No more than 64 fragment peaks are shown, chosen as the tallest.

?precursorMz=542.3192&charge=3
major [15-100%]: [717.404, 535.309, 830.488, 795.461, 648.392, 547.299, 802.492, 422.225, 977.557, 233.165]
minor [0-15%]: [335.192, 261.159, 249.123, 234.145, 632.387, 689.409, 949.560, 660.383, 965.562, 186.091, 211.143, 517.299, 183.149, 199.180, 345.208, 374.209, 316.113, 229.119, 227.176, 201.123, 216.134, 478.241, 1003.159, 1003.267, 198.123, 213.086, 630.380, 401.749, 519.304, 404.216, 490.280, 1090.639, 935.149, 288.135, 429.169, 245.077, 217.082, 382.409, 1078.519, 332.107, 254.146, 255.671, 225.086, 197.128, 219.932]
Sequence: RYLGGLGLFILSTSK
Probability correct: 0.99
PTMs: none | Mass error: +0.6 ppm | Cleavages seen: 10 of 14 | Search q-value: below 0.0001 | Protein: Small ribosomal subunit protein uS8 (rpsH, P59031) | Location: 95-109 | Taxon: Chlorobaculum tepidum
Labelled peaks: internal-IL-CO = 199.180, internal-LS = 201.123, y(2)-H2O = 216.134, internal-IL = 227.176, internal-LF-CO = 233.165, y(2) = 234.145, internal-LF = 261.159, y(3) = 335.192, y(4)-H2O = 404.216, y(4) = 422.225, b(4) = 490.280, y(5)-H2O = 517.299, a(5) = 519.304, y(5) = 535.309, b(5) = 547.299, y(6)-H2O = 630.380, a(6) = 632.387, y(6) = 648.392, b(6) = 660.383, a(7) = 689.409, b(7) = 717.404, y(7) = 795.461, a(8) = 802.492, b(8) = 830.488, a(9) = 949.560, y(9) = 965.562, b(9) = 977.557, b(10) = 1090.639

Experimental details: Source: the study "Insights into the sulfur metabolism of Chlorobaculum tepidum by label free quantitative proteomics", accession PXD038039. Source organism: Chlorobaculum tepidum TLS. Recorded for this sample: material: whole cell lysate; time: 40 hours post incubation. Protein cleavage by trypsin. The peptide ions were fragmented by HCD.